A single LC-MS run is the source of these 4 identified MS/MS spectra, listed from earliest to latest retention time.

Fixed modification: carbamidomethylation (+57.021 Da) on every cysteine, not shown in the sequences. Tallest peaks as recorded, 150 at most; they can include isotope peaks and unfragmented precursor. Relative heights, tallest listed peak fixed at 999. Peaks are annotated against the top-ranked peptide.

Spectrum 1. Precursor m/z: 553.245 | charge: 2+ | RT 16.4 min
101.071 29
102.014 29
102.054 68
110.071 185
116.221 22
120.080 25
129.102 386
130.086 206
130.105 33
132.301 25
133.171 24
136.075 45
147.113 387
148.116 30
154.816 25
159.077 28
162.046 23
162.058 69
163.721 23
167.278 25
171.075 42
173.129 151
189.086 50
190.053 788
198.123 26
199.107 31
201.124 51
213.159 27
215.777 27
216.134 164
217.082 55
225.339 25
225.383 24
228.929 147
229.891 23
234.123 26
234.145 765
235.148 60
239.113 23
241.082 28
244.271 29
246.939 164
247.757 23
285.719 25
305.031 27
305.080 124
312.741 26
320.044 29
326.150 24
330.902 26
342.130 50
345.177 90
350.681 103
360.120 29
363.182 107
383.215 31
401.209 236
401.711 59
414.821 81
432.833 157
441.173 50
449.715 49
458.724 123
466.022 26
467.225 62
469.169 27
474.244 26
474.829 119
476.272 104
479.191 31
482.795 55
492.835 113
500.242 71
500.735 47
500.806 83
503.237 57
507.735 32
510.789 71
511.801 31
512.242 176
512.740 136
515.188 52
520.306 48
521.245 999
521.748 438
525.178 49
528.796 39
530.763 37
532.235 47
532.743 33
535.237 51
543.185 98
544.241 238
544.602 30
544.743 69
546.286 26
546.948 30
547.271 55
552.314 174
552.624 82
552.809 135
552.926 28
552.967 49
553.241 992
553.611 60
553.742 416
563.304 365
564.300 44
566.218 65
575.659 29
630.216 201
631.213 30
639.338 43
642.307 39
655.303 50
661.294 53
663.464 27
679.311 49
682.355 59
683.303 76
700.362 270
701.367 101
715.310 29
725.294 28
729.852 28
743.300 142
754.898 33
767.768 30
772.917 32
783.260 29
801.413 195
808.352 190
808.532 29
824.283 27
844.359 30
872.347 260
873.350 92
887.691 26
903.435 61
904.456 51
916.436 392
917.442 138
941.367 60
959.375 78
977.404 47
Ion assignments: y1 +K at 147.113, y2 +S at 234.145, y3 +E at 363.182, y4 +L at 476.272, y5 +S at 563.304, y6 +H at 700.362, y6²⁺ at 350.681, y7 +T at 801.413, y7²⁺ at 401.209, y8 +D at 916.436, y8²⁺ at 458.724, b1 +[Acetyl]-M[Oxidation] at 190.053, b2 +D at 305.080, b4 +TH at 543.185, b5 +S at 630.216, b6 +L at 743.300, b7 +E at 872.347, b8 +S at 959.375, y1-H2O at 129.102, y1-NH3 at 130.086, y2-H2O at 216.134, y3-H2O at 345.177, y6-H2O at 682.355, y8-H2O²⁺ at 449.715, b2-CH4SO at 241.082, b3-CH4SO at 342.130, b4-CH4SO at 479.191, b4-H2O at 525.178, b5-CH4SO at 566.218, b6-H2O at 725.294, b7-CH4SO at 808.352, b8-H2O at 941.367, a1 at 162.058, a4 at 515.188, a6 at 715.310, prec-CH4SO²⁺ at 521.245, prec-H2O²⁺ at 544.241, prec²⁺ at 553.241, int SL-CO at 173.129, int DT-CO at 189.086, int SL at 201.124, int DT at 217.082, int TH at 239.113, int DTHS at 441.173, int HSLE at 467.225, Imm-E at 102.054, Imm-H at 110.071, y1-H2O+i at 130.105, y1+i at 148.116, y2+i at 235.148, y7²⁺+i at 401.711, prec-CH4SO²⁺+i at 521.748, prec-H2O²⁺+i at 544.743, prec²⁺+i at 553.742, y6+i at 701.367, b7+i at 873.350, y8+i at 917.442
Rank 1: [Acetyl]-M[Oxidation]DTHSLESK - 99%
Intensity explained: 72% | Bonds covered: 8 of 8 | Neutral mass: 1104.475 Da

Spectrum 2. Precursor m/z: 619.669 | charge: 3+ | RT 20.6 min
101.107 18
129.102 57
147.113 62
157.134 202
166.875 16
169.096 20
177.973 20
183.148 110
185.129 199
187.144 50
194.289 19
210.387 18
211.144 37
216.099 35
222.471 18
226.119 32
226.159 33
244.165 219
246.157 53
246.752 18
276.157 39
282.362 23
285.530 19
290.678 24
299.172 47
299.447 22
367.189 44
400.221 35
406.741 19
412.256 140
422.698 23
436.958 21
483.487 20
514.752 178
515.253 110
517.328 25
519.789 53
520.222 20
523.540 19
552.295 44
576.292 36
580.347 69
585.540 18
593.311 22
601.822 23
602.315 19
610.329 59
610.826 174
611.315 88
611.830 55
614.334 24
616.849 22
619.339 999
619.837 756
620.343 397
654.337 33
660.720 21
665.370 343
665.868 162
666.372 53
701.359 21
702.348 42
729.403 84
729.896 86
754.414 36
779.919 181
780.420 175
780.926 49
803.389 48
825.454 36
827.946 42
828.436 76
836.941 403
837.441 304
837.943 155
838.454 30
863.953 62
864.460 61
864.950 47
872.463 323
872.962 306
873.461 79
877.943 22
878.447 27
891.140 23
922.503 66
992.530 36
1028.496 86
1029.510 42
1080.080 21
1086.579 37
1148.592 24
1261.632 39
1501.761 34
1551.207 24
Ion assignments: y1 +K at 147.113, y2 +P at 244.165, y4 +PA at 412.256, y6 +PA at 580.347, y6²⁺ at 290.678, y8 +SS at 754.414, y9 +A at 825.454, y10 +P at 922.503, y13²⁺ +RGP at 616.849, y14²⁺ +P at 665.370, y15²⁺ +Q at 729.403, y16²⁺ +T at 779.919, y17²⁺ +N at 836.941, y18²⁺ +A at 872.463, b2 +LA at 185.129, b3 +N at 299.172, b4 +T at 400.221, y1-H2O at 129.102, y17-H2O²⁺ at 827.946, y17-NH3²⁺ at 828.436, y18-NH3²⁺ at 863.953, b11-NH3 at 1086.579, a2 at 157.134, int PA at 169.096, int NT at 216.099, int QP at 226.119, Imm-K at 101.107, y14²⁺+i at 665.868, y14²⁺+2i at 666.372, y16²⁺+i at 780.420, y16²⁺+2i at 780.926, y17²⁺+i at 837.441, y17²⁺+2i at 837.943, y18-NH3²⁺+i at 864.460, y18²⁺+i at 872.962, y18²⁺+2i at 873.461
Rank 1: LANTQPRGPPASSPAPAPK - 99%
Intensity explained: 49% | Bonds covered: 13 of 18 | Neutral mass: 1855.985 Da

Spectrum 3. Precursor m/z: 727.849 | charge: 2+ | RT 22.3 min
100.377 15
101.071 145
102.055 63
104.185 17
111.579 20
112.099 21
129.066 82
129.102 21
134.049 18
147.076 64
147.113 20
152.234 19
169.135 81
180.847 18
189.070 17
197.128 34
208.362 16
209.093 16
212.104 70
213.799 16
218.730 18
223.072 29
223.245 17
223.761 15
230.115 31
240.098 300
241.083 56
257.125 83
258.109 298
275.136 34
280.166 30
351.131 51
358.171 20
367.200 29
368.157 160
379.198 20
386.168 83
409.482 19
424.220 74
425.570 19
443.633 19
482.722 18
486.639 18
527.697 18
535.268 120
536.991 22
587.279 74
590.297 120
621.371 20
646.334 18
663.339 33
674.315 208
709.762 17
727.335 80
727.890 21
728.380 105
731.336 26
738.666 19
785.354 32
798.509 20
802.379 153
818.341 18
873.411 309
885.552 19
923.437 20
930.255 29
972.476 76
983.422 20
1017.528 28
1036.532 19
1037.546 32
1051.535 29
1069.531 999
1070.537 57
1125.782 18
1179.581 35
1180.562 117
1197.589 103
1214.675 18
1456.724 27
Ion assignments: y1 +K at 147.113, y3 +GY at 367.200, y4 +G at 424.220, y5 +Y at 587.279, y6 +S at 674.315, y7 +Q at 802.379, y8 +A at 873.411, y9 +V at 972.476, y10 +P at 1069.531, y10²⁺ at 535.268, y11 +Q at 1197.589, y12²⁺ +Q at 663.339, b2 +Q[Deamidated]Q at 258.109, b3 +Q at 386.168, y1-H2O at 129.102, y7-NH3 at 785.354, y10-H2O at 1051.535, y11-H2O at 1179.581, y11-NH3 at 1180.562, y11-H2O²⁺ at 590.297, b2-H2O at 240.098, b2-NH3 at 241.083, b3-H2O at 368.157, a1 at 102.055, a2 at 230.115, a3 at 358.171, int PV-CO at 169.135, int PV at 197.128, int QQ at 257.125, Imm-Q at 101.071, y10+i at 1070.537
Rank 1: Q[Deamidated]QQPVAQSYGGYK - 95%
Intensity explained: 75% | Bonds covered: 11 of 12 | Neutral mass: 1453.683 Da

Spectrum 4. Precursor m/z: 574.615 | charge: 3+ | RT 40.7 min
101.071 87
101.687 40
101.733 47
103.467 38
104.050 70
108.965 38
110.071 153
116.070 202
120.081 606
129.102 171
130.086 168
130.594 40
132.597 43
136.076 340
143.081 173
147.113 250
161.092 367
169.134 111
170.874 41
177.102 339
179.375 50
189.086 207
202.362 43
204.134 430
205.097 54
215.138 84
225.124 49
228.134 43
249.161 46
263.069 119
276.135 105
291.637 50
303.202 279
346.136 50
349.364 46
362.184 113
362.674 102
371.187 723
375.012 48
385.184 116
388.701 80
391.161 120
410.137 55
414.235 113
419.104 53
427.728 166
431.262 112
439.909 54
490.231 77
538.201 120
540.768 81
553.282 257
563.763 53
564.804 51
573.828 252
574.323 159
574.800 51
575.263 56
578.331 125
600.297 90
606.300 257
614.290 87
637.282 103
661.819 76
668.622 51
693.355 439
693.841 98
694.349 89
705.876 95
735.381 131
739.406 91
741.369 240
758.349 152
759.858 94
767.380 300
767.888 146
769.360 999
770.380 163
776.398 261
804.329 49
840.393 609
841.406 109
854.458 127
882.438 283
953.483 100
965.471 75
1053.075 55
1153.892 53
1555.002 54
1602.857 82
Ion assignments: y1 +K at 147.113, y2 +G at 204.134, y3 +V at 303.202, y4 +Q at 431.262, y5 +F at 578.331, y6 +D at 693.355, y7 +M[Oxidation] at 840.393, y8 +I at 953.483, y11²⁺ +RNY at 693.841, y12²⁺ +F at 767.380, b2 +ST at 189.086, b5 +FRN at 606.300, b6 +Y at 769.360, b6²⁺ at 385.184, b7 +I at 882.438, b12²⁺ at 759.858, y1-H2O at 129.102, y1-NH3 at 130.086, y4-NH3 at 414.235, y7-CH4SO at 776.398, y12-CH4SO²⁺ at 735.381, b10-H2O²⁺ at 637.282, a2 at 161.092, a6 at 741.369, prec-CH4SO³⁺ at 553.282, int QV at 228.134, int M[Oxidation]D at 263.069, int FQ at 276.135, int DFQ at 391.161, int M[Oxidation]DF at 410.137, int DFQV at 490.231, Imm-Q at 101.071, Imm-M at 104.050, Imm-F at 120.081, Imm-Y at 136.076, y11²⁺+i at 694.349, y12²⁺+i at 767.888
Rank 1: STFRNYIM[Oxidation]DFQVGK - 99%
Intensity explained: 61% | Bonds covered: 11 of 13 | Neutral mass: 1720.823 Da

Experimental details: Sample organism: Homo sapiens. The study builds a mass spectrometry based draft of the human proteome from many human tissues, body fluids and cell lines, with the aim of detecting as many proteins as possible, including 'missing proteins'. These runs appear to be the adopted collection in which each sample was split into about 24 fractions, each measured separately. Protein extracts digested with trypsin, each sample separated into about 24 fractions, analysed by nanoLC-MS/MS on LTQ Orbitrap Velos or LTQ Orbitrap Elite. Note that fragmentation was by HCD.